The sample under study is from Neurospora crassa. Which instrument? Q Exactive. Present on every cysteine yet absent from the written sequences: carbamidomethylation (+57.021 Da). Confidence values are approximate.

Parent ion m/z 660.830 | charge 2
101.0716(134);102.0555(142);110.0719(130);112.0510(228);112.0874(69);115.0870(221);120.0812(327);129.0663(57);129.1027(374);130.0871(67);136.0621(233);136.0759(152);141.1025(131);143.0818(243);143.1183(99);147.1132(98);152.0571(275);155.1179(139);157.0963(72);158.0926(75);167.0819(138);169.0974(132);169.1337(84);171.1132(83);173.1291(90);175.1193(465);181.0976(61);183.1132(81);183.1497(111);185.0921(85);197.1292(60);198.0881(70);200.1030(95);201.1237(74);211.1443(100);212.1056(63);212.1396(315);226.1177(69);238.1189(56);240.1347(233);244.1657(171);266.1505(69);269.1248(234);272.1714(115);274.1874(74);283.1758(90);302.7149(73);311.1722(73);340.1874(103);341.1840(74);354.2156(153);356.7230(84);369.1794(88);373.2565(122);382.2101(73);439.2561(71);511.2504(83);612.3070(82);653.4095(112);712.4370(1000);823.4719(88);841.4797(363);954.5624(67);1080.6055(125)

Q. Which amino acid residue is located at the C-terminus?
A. Arginine, R.

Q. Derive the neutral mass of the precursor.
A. The expression (m/z − 1.00728) × 2 evaluates to 1319.645 Da.

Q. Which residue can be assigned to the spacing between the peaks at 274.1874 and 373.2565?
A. Taking the difference yields 99.0691, in agreement with valine (V), residue mass 99.0684.

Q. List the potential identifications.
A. AAGS[+79.9663]IEPLEVVR
How sure: 99%

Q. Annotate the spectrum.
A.
| m/z | ion |
|---|---|
| 712.4370 | y6 |
| 175.1193 | y1 |
| 841.4797 | y7 |
| 143.0818 | b2 |
| 269.1248 | b4-H3PO4 |
| 115.0870 | a2 |
| 102.0555 | imm(E) |
| 1080.6055 | y10-H3PO4 |
| 373.2565 | y3 |
| 340.1874 | internal IEP |
| 200.1030 | b3 |
| 823.4719 | y7-H2O |
| 356.7230 | y6++ |
| 511.2504 | b6-H3PO4 |
| 158.0926 | y1-NH3 |
| 274.1874 | y2 |
| 382.2101 | b5-H3PO4 |
| 439.2561 | internal PLEV |
| 112.0874 | imm(R-NH3) |
| 954.5624 | y8 |

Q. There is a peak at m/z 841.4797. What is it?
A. The peak at m/z 841.4797 is the ion y7, which here means the last 7 residues (EPLEVVR), charge 1+.

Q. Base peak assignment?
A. Ion: y6. m/z: 712.4370. Corresponds to the last 6 residues (PLEVVR), charge 1+.

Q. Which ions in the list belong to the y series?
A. y1, y2, y3, y6, y7 and y8.

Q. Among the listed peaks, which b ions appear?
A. b2 and b3.